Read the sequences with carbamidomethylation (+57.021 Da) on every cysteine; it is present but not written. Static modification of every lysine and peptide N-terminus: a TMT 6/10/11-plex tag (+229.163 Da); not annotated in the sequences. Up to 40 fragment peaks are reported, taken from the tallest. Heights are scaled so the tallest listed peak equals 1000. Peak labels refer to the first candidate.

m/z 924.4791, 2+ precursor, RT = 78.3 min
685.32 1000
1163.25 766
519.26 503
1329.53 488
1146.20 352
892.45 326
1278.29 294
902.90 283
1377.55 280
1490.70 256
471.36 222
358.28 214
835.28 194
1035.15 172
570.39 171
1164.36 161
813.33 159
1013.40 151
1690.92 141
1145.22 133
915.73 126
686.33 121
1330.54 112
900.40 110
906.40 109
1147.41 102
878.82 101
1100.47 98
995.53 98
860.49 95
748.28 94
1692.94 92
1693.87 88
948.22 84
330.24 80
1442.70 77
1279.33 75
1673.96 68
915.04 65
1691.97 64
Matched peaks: a1 = 330.24, b1 = 358.28, b2 = 471.36, y4 = 519.26, b3 = 570.39, b4 = 685.32, b4 iso1 = 686.33, y7 = 748.28, b5 = 813.33, y8 = 835.28, b6 = 900.40, precursor-18^2 = 915.73, y9 = 948.22, b7-18 = 995.53, b7 = 1013.40, y10 = 1035.15, b8 = 1100.47, y11 = 1163.25, y11 iso1 = 1164.36, y12 = 1278.29, y12 iso1 = 1279.33, b11 = 1329.53, b11 iso1 = 1330.54, y13 = 1377.55, b12 = 1442.70, y14 = 1490.70, b14 = 1673.96
Matches:
#1 QIVDQSLSGGDLACR (confidence 99%)
PTMs: only the fixed ones | Chemical formula: C73[13C]4H131N22[15N]O27S | Error: +1.4 ppm | Explained intensity: 76% | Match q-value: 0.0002 | Protein match: BEN domain-containing protein 3 (BEND3, Q5T5X7) | Protein positions: 255-269 | Precursor neutral mass: 1846.944 Da | Stretches of unproven order: G9-D11, A13-C14

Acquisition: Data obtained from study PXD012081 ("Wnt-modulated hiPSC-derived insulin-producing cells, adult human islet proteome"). Source organism: Homo sapiens. Recorded for this sample: run type: fraction series; material: hiPSC-derived pancreatic endocrine cells and adult pancreatic islets (mixed in TMT pool); extract: basic pH reversed-phase peptide fraction. The enzyme used for digestion was trypsin. Instrument = Orbitrap Fusion; fragmentation = CID. Expect fragment mass errors of up to 0.5 m/z.